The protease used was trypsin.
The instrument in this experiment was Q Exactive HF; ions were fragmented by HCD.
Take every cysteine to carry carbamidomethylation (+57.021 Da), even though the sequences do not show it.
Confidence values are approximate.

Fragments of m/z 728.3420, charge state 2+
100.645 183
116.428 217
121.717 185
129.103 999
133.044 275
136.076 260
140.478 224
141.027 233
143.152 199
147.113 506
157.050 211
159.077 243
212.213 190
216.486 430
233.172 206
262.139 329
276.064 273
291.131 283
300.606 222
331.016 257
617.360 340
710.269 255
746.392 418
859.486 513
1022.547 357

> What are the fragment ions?
y1-H2O at 129.103, immonium C(cam) at 133.044, immonium Y at 136.076, y1 at 147.113, b2 at 159.077, y2 at 262.139, DC internal at 276.064, y5 at 617.360, b6 at 710.269, y6 at 746.392, y7 at 859.486, y8 at 1022.547

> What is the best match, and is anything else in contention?
ASDCYIENIKDK (confidence 0.99)